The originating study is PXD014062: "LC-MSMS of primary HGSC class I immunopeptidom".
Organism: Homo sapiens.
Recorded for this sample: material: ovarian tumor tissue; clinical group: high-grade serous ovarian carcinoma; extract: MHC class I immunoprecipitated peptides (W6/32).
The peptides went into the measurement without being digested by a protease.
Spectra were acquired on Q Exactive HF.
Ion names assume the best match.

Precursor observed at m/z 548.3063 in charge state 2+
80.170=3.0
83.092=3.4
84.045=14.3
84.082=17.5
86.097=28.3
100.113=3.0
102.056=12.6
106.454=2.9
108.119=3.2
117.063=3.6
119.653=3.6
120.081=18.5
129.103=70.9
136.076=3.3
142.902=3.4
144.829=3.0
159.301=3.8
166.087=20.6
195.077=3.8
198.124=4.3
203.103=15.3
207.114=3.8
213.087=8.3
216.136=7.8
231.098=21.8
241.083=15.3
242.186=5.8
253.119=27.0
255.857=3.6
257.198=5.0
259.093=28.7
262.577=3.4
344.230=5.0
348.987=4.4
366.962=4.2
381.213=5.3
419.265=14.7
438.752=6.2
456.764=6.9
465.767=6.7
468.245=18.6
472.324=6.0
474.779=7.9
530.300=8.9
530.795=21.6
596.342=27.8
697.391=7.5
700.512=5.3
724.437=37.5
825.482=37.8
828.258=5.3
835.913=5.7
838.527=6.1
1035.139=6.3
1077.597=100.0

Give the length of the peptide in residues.
The peptide is 9 residues long.

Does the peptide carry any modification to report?
No, none.

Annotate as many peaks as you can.
166.087 y1, 253.119 y2, 381.213 y3, 468.245 y4, 596.342 y5, 724.437 y6, 419.265 y7++, 259.093 b2, 465.767 b8++, 474.779 y8-H2O++, 241.083 b2-H2O, 697.391 b6-H2O, 825.482 b7-H2O, 456.764 b8-H2O++, 102.056 a1, 231.098 a2, 198.124 int KS-H2O, 216.136 int KS, 242.186 int IK, 257.198 int KK, 344.230 int KKS, 472.324 int KKSK, 84.045 immonium E-H2O, 84.082 immonium K-NH3, 86.097 immonium L/I, 120.081 immonium F

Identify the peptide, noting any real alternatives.
- EEIKKSKSF (0.99)